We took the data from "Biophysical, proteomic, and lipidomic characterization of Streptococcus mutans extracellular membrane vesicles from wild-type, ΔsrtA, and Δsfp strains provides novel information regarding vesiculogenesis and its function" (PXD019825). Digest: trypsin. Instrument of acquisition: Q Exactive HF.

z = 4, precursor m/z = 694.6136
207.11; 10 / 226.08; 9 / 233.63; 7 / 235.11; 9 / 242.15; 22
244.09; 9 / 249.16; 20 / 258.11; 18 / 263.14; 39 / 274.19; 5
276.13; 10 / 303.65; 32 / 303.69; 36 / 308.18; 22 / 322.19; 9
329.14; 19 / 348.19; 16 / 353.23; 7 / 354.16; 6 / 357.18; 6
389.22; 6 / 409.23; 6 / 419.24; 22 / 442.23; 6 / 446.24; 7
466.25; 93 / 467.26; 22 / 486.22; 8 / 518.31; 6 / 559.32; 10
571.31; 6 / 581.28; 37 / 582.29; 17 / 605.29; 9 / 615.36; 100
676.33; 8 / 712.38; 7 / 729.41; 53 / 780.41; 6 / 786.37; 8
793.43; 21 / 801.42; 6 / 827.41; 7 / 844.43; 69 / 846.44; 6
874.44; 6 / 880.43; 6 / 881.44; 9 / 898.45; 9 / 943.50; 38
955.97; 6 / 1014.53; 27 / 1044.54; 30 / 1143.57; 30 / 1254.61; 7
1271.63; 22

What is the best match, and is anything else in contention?
AVAGFLLENEIAYIQEAVDNPVRPF
Conf.: 99%
Close rivals: none

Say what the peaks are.
207.11: internal AY-CO
226.08: internal EN-H2O
235.11: internal AY
242.15: b3
244.09: internal EN
258.11: internal QE
263.14: y2
276.13: internal AGF
308.18: y5 2+
329.14: internal QEA
353.23: internal PVR
357.18: internal LEN
389.22: internal AGFL
419.24: y3
442.23: internal IQEA
446.24: b5
486.22: internal LENE
518.31: y4
559.32: b6
615.36: y5
712.38: y6-NH3
729.41: y6
827.41: y7-NH3
844.43: y7
943.50: y8
1014.53: y9
1044.54: b10
1143.57: y10
1254.61: y11-NH3
1271.63: y11